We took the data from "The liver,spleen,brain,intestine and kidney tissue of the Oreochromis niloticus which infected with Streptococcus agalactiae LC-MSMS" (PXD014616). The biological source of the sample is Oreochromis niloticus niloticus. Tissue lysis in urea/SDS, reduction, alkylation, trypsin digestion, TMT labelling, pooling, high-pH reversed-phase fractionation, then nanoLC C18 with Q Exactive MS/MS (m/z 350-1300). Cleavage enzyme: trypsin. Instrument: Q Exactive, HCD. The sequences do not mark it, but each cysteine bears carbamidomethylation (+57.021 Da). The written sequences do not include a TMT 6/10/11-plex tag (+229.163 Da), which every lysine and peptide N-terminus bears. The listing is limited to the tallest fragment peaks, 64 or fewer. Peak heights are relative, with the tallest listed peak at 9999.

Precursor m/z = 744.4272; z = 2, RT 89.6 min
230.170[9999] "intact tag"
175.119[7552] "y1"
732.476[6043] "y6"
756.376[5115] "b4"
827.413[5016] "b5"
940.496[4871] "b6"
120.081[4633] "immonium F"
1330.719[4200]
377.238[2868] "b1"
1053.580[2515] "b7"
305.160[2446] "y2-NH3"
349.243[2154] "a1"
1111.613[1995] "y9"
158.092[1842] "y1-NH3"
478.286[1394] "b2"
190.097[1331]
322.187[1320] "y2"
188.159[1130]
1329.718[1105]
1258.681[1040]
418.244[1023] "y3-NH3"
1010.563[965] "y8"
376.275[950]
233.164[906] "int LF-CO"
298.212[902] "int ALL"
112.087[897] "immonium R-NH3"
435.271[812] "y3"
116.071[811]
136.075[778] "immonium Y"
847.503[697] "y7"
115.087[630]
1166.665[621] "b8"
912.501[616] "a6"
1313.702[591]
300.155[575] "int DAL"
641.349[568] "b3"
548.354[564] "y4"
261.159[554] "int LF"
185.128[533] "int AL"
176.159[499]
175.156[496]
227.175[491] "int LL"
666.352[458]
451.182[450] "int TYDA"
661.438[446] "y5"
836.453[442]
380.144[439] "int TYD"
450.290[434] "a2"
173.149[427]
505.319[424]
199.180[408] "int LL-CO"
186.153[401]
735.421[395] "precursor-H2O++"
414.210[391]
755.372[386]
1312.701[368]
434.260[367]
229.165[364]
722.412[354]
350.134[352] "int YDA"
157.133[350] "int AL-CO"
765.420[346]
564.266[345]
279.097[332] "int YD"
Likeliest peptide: FTYDALLLFR
P(correct): 99%
Elemental formula: C70[13C]4H111N14[15N]O17 | Calculated monoisotopic mass: 1486.8387 Da | Precursor mass error: +0.8 ppm | Backbone bonds with an ion: 9 of 9 | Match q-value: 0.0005 | Specificity: one end was not made by the enzyme | Residues the ladder does not order: none